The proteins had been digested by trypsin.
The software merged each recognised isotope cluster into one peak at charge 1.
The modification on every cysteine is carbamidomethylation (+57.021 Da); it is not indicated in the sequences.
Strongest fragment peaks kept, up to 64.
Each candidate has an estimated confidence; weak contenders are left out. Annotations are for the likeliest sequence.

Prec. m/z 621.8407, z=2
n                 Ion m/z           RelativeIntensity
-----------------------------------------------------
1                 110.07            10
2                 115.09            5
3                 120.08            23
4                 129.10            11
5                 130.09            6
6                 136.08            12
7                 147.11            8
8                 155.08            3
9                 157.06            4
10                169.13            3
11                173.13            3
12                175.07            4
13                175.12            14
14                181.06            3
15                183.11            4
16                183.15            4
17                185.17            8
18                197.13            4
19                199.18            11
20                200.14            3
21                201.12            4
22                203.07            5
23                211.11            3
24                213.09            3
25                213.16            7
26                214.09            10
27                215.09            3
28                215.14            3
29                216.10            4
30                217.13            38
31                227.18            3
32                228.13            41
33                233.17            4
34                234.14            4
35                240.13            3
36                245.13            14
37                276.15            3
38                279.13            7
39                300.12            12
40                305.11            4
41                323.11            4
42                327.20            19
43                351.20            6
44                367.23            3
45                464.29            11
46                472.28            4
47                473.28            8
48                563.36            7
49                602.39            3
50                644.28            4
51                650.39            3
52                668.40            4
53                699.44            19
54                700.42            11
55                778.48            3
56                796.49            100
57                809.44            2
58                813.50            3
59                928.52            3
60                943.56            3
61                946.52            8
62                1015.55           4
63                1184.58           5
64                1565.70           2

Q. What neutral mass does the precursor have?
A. 1241.667 Da, calculated as (m/z − 1.00728) × 2.

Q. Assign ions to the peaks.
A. {"immonium F": 120.08, "y1-H2O": 129.10, "y1-NH3": 130.09, "y1": 147.11, "a2": 175.07, "b2": 203.07, "y2": 234.14, "b3": 300.12, "internal PPGV": 351.20, "internal PGVI": 367.23, "internal PPGVI": 464.29, "internal PPGVIV": 563.36, "y6": 602.39, "y7": 699.44, "y8-H2O": 778.48, "y8": 796.49, "y9": 943.56}

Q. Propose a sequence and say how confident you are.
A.
1) SDPFPPGVIVSK: confident, 99%

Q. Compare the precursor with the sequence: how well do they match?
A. The calculated value is m/z 621.8401, and the resulting error is +1.0 ppm.